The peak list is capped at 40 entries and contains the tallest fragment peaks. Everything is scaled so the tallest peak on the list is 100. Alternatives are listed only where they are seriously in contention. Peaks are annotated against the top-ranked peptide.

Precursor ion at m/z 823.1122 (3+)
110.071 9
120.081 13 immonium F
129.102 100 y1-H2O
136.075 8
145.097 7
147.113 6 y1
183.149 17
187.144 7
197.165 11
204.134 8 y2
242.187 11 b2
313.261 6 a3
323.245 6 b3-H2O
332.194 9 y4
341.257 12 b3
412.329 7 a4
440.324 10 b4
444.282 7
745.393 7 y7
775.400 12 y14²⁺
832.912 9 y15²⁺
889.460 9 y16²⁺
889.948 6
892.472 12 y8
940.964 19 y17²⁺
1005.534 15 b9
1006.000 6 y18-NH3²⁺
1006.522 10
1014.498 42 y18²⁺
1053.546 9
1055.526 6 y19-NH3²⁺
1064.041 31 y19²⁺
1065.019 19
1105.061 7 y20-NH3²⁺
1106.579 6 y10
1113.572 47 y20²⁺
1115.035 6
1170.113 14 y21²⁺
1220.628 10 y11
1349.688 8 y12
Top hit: KIVVFCLDSLENTLFREQGAGK
Match probability: 0.90
PTMs: none | Monoisotopic mass: 2466.2941 Da | Precursor mass error: +8.4 ppm | Source protein: Thioredoxin domain-containing protein (Amuc_1635, B2UM11) | Position in protein: 113-134 | Residues the ladder does not order: T13-L14, R16-Q18, G19-A20

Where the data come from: The biological material was derived from Akkermansia muciniphila ATCC BAA-835. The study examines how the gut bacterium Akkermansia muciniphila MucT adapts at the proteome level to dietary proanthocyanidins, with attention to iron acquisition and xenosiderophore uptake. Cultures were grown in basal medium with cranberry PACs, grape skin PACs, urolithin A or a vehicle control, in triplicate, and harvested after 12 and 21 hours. Sample details: strain: MucT (ATCC BAA-835); material: cells; medium: basal medium; treatment: vehicle control; time: 21 h. enzyme=trypsin. MS instrument: Orbitrap Exploris 480 | fragmentation: HCD.